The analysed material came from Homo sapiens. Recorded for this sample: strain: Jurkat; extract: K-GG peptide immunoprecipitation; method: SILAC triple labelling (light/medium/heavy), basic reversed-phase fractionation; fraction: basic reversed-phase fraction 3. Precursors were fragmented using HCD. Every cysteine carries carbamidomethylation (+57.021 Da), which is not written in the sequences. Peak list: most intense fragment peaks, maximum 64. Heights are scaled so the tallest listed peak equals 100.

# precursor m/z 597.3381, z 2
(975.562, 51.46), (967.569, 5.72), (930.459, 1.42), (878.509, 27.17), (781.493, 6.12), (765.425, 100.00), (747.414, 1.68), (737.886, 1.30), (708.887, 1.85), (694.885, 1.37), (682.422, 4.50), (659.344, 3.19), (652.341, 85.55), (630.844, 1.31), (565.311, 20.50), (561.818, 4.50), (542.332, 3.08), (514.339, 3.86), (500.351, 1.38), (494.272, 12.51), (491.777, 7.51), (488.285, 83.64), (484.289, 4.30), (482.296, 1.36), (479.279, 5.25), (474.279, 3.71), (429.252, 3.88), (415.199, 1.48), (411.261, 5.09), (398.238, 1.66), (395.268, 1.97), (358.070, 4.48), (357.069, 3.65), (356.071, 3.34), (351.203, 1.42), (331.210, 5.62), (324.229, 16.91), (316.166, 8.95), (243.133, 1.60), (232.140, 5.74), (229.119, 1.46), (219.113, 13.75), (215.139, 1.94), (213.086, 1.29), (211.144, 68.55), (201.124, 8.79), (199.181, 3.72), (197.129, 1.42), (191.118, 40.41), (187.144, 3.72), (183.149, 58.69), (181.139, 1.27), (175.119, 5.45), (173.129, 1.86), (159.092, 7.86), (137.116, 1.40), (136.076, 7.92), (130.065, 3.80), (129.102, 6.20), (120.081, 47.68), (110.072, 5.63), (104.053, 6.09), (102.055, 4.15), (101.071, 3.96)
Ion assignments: 175.12 y1, 232.14 y2, 331.21 y3, 494.27 y4, 565.31 y5, 652.34 y6, 765.43 y7, 878.51 y8, 975.56 y9, 488.29 y9^2, 561.82 y10^2, 219.11 b2, 316.17 b3, 429.25 b4, 542.33 b5, 747.41 y7-H2O, 479.28 y9-H2O^2, 191.12 a2, 514.34 a5, 173.13 int LS-CO, 183.15 int PL-CO, 201.12 int LS, 211.14 int PL, 324.23 int PLL, 411.26 int PLLS, 482.30 int PLLSA, 120.08 immonium F, 136.08 immonium Y
Possible peptides:
1) AFPLLSAYVGR (high, 99%)
PTMs: none | Chemical formula: C57H88N14O14 | Theoretical neutral mass: 1192.6604 Da | Precursor error: +1.0 ppm | Cleavages seen: 10 of 10 | Species: Homo sapiens | Precursor neutral mass: 1192.662 Da